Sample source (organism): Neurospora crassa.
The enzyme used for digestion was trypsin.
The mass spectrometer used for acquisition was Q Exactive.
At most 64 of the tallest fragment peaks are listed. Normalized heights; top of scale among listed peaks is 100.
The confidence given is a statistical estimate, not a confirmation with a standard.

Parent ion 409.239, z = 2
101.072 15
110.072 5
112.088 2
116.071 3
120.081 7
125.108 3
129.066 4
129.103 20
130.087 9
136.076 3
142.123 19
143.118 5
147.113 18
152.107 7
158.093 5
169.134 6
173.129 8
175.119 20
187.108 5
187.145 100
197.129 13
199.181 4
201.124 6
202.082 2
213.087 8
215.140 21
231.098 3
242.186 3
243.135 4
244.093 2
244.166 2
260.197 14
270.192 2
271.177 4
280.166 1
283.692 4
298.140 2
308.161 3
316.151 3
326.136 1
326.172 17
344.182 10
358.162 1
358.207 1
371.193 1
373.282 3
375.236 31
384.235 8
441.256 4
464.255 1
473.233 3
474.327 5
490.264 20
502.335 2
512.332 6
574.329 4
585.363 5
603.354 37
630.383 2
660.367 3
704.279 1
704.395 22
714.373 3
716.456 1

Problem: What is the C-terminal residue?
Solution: Arginine, written R.

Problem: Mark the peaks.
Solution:
187.145 → a2
603.354 → y5
375.236 → y3
704.395 → y6
215.140 → b2
175.119 → y1
490.264 → y4
197.129 → b2-H2O
173.129 → internal SL-CO
201.124 → internal SL
158.093 → y1-NH3
271.177 → y2-NH3
316.151 → internal LDS
473.233 → y4-NH3
112.088 → immonium R-NH3
270.192 → y2-H2O
298.140 → internal LDS-H2O
358.207 → y3-NH3

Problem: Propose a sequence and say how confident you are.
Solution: LTLDSLR (0.90)